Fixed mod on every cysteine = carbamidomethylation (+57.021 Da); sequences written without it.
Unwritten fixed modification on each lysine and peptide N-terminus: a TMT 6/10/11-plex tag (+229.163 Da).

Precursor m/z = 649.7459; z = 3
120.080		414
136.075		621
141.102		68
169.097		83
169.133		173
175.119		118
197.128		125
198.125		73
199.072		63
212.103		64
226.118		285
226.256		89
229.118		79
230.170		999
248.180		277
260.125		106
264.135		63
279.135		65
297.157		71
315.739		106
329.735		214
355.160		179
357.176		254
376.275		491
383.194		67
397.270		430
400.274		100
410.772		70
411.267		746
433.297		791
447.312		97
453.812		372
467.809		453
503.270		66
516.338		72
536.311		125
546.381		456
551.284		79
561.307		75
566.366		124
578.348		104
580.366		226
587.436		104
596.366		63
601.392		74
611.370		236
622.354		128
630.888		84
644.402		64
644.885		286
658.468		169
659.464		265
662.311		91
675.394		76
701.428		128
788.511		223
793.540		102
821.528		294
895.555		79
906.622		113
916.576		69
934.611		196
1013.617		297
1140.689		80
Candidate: KAYLPQELLGK (99%)
Modified residues: only the fixed ones | Mass error: -0.7 ppm | Explained intensity: 60% | Backbone bonds with an ion: 9 of 10 | Order not shown by the fragments: K1-A2
Fragment ions:
136.075  Y immonium
198.125  internal PQ-28
226.118  internal PQ
230.170  whole tag
329.735  b2^2
355.160  internal PQE
376.275  y1
411.267  b3^2
433.297  y2
467.809  b4^2
516.338  b5^2
546.381  y3
580.366  b6^2
644.885  b7^2
658.468  b2
659.464  y4
701.428  b8^2
788.511  y5
793.540  a3
821.528  b3
906.622  a4
934.611  b4
1013.617  y7

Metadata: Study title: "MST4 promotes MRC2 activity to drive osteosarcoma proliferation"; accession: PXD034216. Biological source: Homo sapiens. Conditions of this sample: strain: SaOS-2; material: osteosarcoma cells; tmt mix: MST4 overexpression and empty vector control, three replicates each. Enzymatic digestion was performed using trypsin. The instrument in this experiment was Orbitrap Fusion; ions were fragmented by HCD.